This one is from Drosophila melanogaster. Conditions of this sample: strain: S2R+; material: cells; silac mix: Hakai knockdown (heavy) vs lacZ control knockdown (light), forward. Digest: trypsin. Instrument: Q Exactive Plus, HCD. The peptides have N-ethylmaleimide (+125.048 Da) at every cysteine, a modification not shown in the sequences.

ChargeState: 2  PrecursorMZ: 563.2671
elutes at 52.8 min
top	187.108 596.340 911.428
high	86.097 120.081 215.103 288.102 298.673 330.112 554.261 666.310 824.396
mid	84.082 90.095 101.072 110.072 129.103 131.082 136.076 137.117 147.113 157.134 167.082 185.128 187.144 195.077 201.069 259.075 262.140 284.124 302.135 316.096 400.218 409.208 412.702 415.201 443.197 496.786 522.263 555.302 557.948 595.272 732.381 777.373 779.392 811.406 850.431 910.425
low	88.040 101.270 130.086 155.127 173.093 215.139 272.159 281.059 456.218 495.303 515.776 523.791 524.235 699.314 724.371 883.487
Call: QM(+15.99)AIAADFDK
Chance of being right: 0.99
Monoisotopic mass: 1124.5172 Da
Bonds covered: 8 of 9
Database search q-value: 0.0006
Measured neutral mass: 1124.520 Da
Annotation: 554.261 precursor-H2O^2+, 86.097 imm(L/I), 120.081 imm(F), 666.310 y6, 330.112 b3-NH3, 850.431 y8, 129.103 y1-H2O, 259.075 b2-NH3, 147.113 y1, 595.272 y5, 84.082 imm(K-NH3), 409.208 y3, 779.392 y7, 262.140 y2, 443.197 b4-NH3, 101.072 a1, 88.040 imm(D), 524.235 y4, 699.314 b7-H2O, 130.086 y1-NH3